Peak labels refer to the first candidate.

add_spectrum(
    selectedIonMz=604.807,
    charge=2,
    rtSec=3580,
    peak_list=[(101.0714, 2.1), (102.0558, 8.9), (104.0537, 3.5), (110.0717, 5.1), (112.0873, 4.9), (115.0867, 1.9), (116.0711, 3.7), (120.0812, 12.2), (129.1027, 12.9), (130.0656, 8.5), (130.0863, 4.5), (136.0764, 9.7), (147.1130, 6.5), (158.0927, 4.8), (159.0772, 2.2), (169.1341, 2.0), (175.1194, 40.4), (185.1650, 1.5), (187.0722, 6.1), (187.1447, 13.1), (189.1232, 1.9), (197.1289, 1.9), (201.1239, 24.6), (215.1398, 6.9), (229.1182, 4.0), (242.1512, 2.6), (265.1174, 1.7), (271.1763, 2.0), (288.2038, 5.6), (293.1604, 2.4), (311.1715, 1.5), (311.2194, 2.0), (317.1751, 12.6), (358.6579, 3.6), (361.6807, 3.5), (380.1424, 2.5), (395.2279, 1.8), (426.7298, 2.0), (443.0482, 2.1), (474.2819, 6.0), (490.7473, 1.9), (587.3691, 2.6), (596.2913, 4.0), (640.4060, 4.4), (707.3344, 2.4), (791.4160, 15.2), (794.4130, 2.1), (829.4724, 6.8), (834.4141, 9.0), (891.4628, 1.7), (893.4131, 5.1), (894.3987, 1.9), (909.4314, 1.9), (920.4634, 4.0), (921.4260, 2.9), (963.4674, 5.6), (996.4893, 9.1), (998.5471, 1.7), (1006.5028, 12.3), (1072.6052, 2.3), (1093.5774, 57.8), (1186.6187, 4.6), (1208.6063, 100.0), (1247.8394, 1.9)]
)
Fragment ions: y(1) +R 175.1194 | y(2) +L 288.2038 | y(3) +W 474.2819 | y(4) +L 587.3691 | y(7) +GGQ 829.4724 | y(8) 2+ +E[Cation:Na] 490.7473 | y(9) +L 1093.5774 | b(2) +DL 229.1182 | b(3) +E[Cation:Na] 380.1424 | y(1)-NH3 158.0927 | y(2)-NH3 271.1763 | y(8)-NH3 963.4674 | a(2) 201.1239 | precursor-NH3 2+ 596.2913 | precursor 1208.6063 | imm. Q 101.0714 | imm. R-NH3 112.0873
First choice: DLEGGQLWLR, carrying a sodium ion in place of a proton (+21.982 Da) at an undetermined site
Reliability: fairly high
From protein: Lipoprotein (FUT82_13800, A0A0B7GT51)
Precursor neutral mass: 1207.599 Da

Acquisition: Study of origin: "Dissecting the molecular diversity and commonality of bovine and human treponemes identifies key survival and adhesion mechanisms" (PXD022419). The sample: material: cell pellet. Cleaved with trypsin. The mass spectrometer was Q Exactive.